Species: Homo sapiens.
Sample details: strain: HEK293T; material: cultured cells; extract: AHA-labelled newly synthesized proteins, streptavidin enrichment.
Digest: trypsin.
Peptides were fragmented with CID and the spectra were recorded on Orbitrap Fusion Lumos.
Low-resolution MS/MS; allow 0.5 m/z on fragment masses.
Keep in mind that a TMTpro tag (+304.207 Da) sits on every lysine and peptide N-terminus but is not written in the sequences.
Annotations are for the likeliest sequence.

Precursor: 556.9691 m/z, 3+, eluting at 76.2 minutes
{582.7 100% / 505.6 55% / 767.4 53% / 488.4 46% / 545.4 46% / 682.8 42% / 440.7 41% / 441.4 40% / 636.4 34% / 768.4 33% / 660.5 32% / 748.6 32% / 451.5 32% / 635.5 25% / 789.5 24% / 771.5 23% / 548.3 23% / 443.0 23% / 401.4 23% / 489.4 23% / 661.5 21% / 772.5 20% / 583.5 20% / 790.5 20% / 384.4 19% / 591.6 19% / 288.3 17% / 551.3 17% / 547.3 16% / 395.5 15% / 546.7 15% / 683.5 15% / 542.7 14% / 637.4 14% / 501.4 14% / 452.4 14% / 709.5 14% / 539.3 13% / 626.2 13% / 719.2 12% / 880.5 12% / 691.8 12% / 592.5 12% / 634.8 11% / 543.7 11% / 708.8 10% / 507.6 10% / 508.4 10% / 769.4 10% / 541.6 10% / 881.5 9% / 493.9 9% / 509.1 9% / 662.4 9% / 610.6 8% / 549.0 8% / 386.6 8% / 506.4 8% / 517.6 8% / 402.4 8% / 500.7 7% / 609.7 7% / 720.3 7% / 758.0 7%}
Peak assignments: y2+ +LR = 288.3, y3+ +I = 401.4, y4+ +S = 488.4, y6+ +TA = 660.5, y7+ +E = 789.5, y7++ = 395.5, y9++ +ML = 517.6, b3+ +MAE = 636.4, b4+ +M = 767.4, b5+ +L = 880.5, b6++ +E = 505.6, b8++ +TA = 591.6, b9++ +S = 634.8, parent-H2O+++ = 551.3, y3+ 13C = 402.4, b3+ 13C = 637.4, b4+ 13C = 768.4
First choice: MAEMLETASILR, 99%
Calculated monoisotopic mass: 1667.8911 Da
Cleavages seen: 7 of 11
Observed mass: 1667.885 Da
Cleavage: one end was not made by the enzyme